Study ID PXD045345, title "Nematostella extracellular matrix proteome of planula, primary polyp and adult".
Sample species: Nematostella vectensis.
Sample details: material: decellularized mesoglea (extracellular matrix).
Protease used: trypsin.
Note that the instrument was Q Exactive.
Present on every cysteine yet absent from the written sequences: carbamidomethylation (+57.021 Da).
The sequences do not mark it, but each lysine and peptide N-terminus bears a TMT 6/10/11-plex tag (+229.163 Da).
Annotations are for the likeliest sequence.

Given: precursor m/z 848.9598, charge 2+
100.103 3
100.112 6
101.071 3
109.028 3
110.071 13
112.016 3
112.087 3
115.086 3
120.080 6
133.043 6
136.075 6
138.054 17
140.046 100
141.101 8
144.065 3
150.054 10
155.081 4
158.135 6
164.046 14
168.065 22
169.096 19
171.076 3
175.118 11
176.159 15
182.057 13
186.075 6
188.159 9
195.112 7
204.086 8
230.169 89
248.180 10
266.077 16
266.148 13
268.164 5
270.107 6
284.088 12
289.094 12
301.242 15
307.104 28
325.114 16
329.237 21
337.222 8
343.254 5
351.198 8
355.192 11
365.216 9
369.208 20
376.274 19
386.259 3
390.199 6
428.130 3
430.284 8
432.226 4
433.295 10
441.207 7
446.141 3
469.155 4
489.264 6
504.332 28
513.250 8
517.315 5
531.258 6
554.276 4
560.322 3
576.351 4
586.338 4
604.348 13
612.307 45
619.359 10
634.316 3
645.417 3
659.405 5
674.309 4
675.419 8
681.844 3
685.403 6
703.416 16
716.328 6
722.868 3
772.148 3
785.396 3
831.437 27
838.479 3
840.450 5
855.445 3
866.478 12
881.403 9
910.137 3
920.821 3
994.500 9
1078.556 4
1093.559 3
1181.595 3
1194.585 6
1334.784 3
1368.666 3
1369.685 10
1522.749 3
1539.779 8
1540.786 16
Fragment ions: y1 +K at 376.274, y2 +G at 433.295, y3 +A at 504.332, y4 +D at 619.359, y6 +PD at 831.437, y7 +Y at 994.500, y8 +V at 1093.559, y10(2+) +SS at 634.316, y11 +T at 1368.666, b1 +V at 329.237, b2 +T at 430.284, b3 +S at 517.315, b4 +S at 604.348, b5 +V at 703.416, b6 +Y at 866.478, b8 +PD at 1078.556, b4-H2O at 586.338, b5-H2O at 685.403, a1 at 301.242, a4 at 576.351, a5 at 675.419, a6 at 838.479, parent-NH3(2+) at 840.450, imm. Y at 136.075, intact tag at 230.169
Candidate sequences:
#1 VTSSVYPDDAGK (almost certain)
Modifications: only the fixed ones
Formula: C69[13C]8H123N15[15N]2O25
Calculated mass: 1695.9085 Da
Mass error: -2.0 ppm
Cleavages seen: 10 of 11
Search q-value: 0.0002
Taxon: Nematostella vectensis
Measured neutral mass: 1695.905 Da
Order taken from the database: P7-D8